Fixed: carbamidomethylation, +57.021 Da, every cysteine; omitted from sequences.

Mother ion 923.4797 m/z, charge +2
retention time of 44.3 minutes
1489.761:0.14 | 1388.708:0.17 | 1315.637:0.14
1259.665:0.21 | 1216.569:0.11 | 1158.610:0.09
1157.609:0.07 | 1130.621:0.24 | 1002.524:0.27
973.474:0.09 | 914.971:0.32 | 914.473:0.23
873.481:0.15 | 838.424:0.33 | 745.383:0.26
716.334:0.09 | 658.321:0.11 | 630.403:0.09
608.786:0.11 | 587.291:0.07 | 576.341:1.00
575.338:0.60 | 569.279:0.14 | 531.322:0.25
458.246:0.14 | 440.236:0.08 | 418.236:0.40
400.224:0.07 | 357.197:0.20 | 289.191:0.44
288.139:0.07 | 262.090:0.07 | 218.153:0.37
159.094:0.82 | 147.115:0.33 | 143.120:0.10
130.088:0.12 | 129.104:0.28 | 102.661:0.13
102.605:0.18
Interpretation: GLWTEEKENEVIEAAK
Chance of being right: 0.99
Precursor mass error: +15.8 ppm; Explained intensity: 75%; Cleavages seen: 13 of 15; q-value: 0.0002; Protein: Pyruvate dehydrogenase E1 component subunit alpha (pdhA, A0A2R8A0V9); Species: Carnobacterium divergens
Matched peaks: y(1)-H2O at 129.104 | y(1)-NH3 at 130.088 | a(2) at 143.120 | y(1) at 147.115 | immonium W at 159.094 | y(2) at 218.153 | internal WT at 288.139 | y(3) at 289.191 | b(3) at 357.197 | y(4)-H2O at 400.224 | y(4) at 418.236 | b(4)-H2O at 440.236 | b(4) at 458.246 | y(5) at 531.322 | b(5)-H2O at 569.279 | b(5) at 587.291 | b(10)++ at 608.786 | b(11)++ at 658.321 | b(6) at 716.334 | y(13)++ at 745.383 | y(14)++ at 838.424 | y(8) at 873.481 | precursor-H2O++ at 914.473 | precursor-NH3++ at 914.971 | b(8) at 973.474 | y(9) at 1002.524 | y(10) at 1130.621 | b(10) at 1216.569 | y(11) at 1259.665 | b(11) at 1315.637 | y(12) at 1388.708 | y(13) at 1489.761

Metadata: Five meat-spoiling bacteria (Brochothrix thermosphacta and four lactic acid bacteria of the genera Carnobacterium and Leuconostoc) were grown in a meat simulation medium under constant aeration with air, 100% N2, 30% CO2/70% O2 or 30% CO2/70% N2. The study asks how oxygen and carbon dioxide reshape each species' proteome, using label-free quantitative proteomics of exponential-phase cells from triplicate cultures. Sample details: material: bacterial cells; medium: meat simulation medium; time: exponential growth phase. The enzyme used for digestion was trypsin. Which instrument and fragmentation? Q Exactive HF-X and HCD.